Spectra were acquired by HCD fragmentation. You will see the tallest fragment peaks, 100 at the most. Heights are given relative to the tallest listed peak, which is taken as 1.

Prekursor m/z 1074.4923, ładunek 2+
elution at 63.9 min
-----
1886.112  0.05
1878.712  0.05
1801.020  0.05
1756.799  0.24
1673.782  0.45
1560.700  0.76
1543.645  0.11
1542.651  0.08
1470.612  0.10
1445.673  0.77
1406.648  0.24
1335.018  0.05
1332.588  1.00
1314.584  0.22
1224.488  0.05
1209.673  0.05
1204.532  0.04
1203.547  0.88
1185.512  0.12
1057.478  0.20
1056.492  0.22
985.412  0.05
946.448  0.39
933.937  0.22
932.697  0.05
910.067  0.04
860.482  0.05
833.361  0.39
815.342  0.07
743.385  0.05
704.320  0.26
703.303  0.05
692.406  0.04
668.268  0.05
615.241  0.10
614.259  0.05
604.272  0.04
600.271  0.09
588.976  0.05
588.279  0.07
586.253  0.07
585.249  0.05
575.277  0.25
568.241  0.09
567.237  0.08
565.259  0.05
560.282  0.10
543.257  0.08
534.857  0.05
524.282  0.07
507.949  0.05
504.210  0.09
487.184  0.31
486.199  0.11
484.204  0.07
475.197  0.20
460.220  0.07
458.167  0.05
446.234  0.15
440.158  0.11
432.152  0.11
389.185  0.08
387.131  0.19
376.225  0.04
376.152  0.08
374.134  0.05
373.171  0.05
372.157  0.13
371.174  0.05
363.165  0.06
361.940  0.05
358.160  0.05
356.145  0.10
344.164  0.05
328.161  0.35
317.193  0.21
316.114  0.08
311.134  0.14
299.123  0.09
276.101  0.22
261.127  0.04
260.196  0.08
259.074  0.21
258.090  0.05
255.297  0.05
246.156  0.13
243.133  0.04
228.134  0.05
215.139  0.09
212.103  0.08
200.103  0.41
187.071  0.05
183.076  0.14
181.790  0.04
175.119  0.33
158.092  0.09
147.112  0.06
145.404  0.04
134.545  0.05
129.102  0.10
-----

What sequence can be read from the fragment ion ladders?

Precursor m/z 1074.4923 at 2+ works out to 2146.970 Da neutral mass.

y ladder as read from the C-terminus, with water plus a proton (19.018) as the base:
y1 175.119: +156.101 = R
y2 246.156: +71.037 = A
y3 317.193: +71.037 = A
y4 446.234: +129.041 = E
y5 575.277: +129.043 = E
y6 704.320: +129.043 = E
y7 833.361: +129.041 = E
y8 946.448: +113.087 = L/I
y10 1203.547: +257.099 = a gap that may be A + W, or C(+57.02) + P, or E + Q (this step gives no order)
y11 1332.588: +129.041 = E
y12 1445.673: +113.085 = L/I
y13 1560.700: +115.027 = D
y14 1673.782: +113.082 = L/I
Difference between MH+ and the last y ion: 474.20 = a gap, not read here

b-ion ladder, read starting at the N-terminus, from a single proton (1.007):
b2 200.103: +199.096 = a gap that may be A + Q (this step gives no order)
b3 328.161: +128.058 = Q
b4 475.197: +147.036 = M(+15.99)
b5 588.279: +113.082 = L/I
b6 703.303: +115.024 = D

Together the steps give (199.096 Da)QM[+15.9949]LDLE(257.099 Da)LEEEEAAR, with each open stretch written as its mass. L stands for leucine or isoleucine, which have the same mass.

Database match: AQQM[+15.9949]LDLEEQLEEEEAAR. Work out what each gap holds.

199.096: AQ, 199.096 by calculation
257.099: EQ, 257.101 by calculation
Its calculated mass is 2146.969 Da, and the precursor gives 2146.970.

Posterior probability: 0.99
Ion assignments: 158.092 (y1-NH3), 175.119 (y1), 183.076 (b2-NH3), 200.103 (b2), 215.139 (internal LE-CO), 243.133 (internal LE), 246.156 (y2), 261.127 (internal M[+15.9949]L), 276.101 (internal QM[+15.9949]), 311.134 (b3-NH3), 317.193 (y3), 328.161 (b3), 358.160 (internal DLE), 376.152 (internal M[+15.9949]LD), 389.185 (internal QM[+15.9949]L), 446.234 (y4), 458.167 (b4-NH3), 475.197 (b4), 504.210 (internal QM[+15.9949]LD), 524.282 (b5-CH4SO), 560.282 (a5), 575.277 (y5), 588.279 (b5), 703.303 (b6), 704.320 (y6), 833.361 (y7), 946.448 (y8), 1056.492 (y9-H2O), 1057.478 (y9-NH3), 1185.512 (b10-NH3), 1203.547 (y10), 1314.584 (y11-H2O), 1332.588 (y11), 1445.673 (y12), 1560.700 (y13), 1673.782 (y14)